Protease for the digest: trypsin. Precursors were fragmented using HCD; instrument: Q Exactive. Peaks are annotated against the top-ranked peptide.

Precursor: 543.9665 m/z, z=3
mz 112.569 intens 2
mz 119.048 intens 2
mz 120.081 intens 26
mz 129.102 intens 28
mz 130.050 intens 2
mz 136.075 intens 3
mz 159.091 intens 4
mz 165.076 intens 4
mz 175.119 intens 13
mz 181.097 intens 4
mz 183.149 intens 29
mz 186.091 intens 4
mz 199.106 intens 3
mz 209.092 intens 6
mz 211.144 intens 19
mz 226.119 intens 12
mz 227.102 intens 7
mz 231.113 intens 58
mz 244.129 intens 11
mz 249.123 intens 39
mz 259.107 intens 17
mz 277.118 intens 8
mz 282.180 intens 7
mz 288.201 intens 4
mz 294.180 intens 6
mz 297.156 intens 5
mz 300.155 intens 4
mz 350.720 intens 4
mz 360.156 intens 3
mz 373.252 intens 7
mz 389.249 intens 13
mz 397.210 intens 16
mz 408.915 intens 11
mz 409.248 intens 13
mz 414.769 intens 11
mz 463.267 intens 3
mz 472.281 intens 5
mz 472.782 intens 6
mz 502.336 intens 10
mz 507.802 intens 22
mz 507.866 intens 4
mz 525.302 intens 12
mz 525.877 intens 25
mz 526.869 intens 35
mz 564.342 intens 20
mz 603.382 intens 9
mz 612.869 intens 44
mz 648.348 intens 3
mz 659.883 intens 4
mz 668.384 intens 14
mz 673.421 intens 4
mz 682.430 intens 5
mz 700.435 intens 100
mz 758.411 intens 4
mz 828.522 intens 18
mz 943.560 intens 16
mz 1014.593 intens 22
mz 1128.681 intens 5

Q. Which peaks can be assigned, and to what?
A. 175.119 -> y(1)+ | 288.201 -> y(2)+ | 389.249 -> y(3)+ | 502.336 -> y(4)+ | 603.382 -> y(5)+ | 700.435 -> y(6)+ | 350.720 -> y(6)++ | 828.522 -> y(7)+ | 414.769 -> y(7)++ | 943.560 -> y(8)+ | 472.281 -> y(8)++ | 1014.593 -> y(9)+ | 507.802 -> y(9)++ | 564.342 -> y(10)++ | 612.869 -> y(11)++ | 408.915 -> y(11)+++ | 277.118 -> b(2)+ | 682.430 -> y(6)-H2O+ | 668.384 -> y(12)-H2O++ | 259.107 -> b(2)-H2O+ | 249.123 -> a(2)+ | 181.097 -> internal-PT-H2O | 183.149 -> internal-PL-CO | 199.106 -> internal-PT | 209.092 -> internal-EP-H2O | 211.144 -> internal-PL | 227.102 -> internal-EP | 244.129 -> internal-DK | 282.180 -> internal-PLA | 300.155 -> internal-LAD | 397.210 -> internal-PLAD | 525.302 -> internal-PLADK | 120.081 -> imm. F | 409.248 -> y(11)+++ isotope | 472.782 -> y(8)++ isotope

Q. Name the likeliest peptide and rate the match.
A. EFEPLADKPTLTLR (confident)